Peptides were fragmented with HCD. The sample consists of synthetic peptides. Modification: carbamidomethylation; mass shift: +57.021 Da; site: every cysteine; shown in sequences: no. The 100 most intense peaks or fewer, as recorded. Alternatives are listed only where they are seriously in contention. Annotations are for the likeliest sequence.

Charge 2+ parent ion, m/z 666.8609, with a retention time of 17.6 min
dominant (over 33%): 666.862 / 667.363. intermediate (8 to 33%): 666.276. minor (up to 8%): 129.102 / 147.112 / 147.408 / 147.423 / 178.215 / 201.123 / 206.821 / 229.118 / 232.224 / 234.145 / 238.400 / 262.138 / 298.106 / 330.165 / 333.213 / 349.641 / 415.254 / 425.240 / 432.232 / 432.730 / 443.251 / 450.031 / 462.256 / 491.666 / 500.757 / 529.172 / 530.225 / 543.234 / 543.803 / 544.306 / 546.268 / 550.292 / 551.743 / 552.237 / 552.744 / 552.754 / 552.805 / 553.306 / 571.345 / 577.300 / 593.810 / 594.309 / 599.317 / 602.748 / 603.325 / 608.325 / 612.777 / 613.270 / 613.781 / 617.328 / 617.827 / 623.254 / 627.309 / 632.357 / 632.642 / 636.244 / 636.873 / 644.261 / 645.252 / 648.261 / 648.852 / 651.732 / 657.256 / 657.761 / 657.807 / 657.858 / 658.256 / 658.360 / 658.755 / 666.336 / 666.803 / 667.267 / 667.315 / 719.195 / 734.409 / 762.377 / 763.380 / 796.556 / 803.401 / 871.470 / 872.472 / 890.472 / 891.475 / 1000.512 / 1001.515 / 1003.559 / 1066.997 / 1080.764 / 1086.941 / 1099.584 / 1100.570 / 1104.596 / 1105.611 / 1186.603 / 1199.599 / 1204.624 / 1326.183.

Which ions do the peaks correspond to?
mz,ion
147.112,y1 +K
234.145,y2 +S
333.213,y3 +V
462.256,y4 +E
599.317,y5 +H
762.377,y6 +Y
890.472,y7 +K
1003.559,y8 +L
1104.596,y9 +T
552.805,y9(2+)
617.328,y10(2+) +E
229.118,b2 +VE
330.165,b3 +T
443.251,b4 +L
571.345,b5 +K
734.409,b6 +Y
871.470,b7 +H
1000.512,b8 +E
500.757,b8(2+)
1099.584,b9 +V
550.292,b9(2+)
1186.603,b10 +S
593.810,b10(2+)
129.102,y1-H2O
543.803,y9-H2O(2+)
608.325,y10-H2O(2+)
425.240,b4-H2O
201.123,a2
415.254,a4
657.858,precursor-H2O(2+)
666.862,precursor(2+)
544.306,y9-H2O(2+) 13C
553.306,y9(2+) 13C
594.309,b10(2+) 13C
617.827,y10(2+) 13C
658.360,precursor-H2O(2+) 13C
667.363,precursor(2+) 13C
763.380,y6 13C
872.472,b7 13C
891.475,y7 13C
1001.515,b8 13C

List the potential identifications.
VETLKYHEVSK 0.99

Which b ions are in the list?
b2, b3, b4, b5, b6, b7, b8, b9 and b10.

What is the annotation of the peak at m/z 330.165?
The ion b3 accounts for m/z 330.165: the first 3 residues (VET), charge 1+.

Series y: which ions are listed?
y1, y2, y3, y4, y5, y6, y7, y8, y9 and y10.

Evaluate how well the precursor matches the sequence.
Since the calculated m/z is 666.8615, the error works out to -1.0 ppm.